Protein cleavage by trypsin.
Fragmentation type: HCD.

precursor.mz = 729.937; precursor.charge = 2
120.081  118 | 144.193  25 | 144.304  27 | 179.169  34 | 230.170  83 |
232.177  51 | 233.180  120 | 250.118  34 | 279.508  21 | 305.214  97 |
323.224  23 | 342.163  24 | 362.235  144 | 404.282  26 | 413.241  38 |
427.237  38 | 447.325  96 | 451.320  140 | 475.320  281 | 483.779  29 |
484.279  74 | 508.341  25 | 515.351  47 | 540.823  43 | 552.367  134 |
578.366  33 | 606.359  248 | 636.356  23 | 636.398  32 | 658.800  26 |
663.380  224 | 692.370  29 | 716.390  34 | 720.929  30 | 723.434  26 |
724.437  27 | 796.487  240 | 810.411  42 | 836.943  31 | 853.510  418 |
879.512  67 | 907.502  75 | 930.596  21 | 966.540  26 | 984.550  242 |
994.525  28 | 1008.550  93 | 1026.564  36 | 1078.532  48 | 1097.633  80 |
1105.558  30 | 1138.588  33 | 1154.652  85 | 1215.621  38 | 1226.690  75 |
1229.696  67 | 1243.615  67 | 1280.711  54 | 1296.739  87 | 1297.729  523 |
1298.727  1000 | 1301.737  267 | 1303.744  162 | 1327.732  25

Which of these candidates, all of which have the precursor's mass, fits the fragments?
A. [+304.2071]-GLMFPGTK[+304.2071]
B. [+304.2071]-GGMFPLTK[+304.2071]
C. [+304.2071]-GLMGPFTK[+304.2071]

Selected: C, [+304.2071]-GLMGPFTK[+304.2071].

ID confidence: confident
Assignments: 120.081 imm(F), 305.214 cleaved tag, 362.235 b1, 447.325 a2, 451.320 y1, 475.320 b2, 552.367 y2, 578.366 a3, 606.359 b3, 663.380 b4, 720.929 parent-H2O^2, 796.487 y4, 853.510 y5, 879.512 a6, 907.502 b6, 966.540 y6-H2O, 984.550 y6, 1008.550 b7, 1097.633 y7